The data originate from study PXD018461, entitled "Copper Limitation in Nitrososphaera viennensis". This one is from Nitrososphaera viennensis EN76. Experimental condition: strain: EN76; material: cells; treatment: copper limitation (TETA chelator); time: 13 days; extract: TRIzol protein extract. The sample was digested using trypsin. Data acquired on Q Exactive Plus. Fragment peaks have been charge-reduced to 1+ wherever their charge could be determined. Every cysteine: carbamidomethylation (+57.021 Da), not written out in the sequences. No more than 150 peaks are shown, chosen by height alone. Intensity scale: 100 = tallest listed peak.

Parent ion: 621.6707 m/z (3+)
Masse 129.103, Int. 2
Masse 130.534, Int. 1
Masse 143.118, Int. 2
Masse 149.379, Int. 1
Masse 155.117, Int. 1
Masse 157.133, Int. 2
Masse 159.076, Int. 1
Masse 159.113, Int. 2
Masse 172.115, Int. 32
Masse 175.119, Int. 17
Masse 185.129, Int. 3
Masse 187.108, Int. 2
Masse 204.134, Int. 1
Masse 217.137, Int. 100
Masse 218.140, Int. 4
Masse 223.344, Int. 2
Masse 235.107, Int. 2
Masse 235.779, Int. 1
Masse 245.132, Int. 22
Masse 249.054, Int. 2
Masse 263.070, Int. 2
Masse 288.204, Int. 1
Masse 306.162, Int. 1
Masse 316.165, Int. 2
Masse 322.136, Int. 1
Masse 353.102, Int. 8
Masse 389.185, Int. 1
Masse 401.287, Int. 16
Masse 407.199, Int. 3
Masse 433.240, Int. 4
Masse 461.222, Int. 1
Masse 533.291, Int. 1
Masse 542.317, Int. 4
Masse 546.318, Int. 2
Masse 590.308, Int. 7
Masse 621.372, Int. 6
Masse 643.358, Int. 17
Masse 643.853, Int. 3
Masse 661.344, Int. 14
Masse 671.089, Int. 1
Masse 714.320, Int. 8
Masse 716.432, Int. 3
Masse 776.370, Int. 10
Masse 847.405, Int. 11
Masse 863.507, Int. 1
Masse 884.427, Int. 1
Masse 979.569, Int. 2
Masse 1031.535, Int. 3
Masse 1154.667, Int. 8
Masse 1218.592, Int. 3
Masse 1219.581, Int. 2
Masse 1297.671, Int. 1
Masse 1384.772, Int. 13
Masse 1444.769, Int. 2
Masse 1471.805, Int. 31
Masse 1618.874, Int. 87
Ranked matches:
- MIFSVMASPNRIDILR, confident
Modifications: none
Share of listed intensity explained: 69%
Observed mass: 1861.990 Da
Order taken from the database: M1-I2, S8-D13
Peaks accounted for:
159.08,int(AS)
159.11,int(SV-CO)
175.12,y1
187.11,int(SV)
217.14,a2
218.14,a2 iso1
235.11,int(FS)
245.13,b2
288.20,y2
389.19,int(SVMA)
401.29,y3
461.22,b4-H2O
542.32,y9++
643.36,y11++
979.57,y8-NH3
1154.67,y10
1384.77,y12
1471.81,y13
1618.87,y14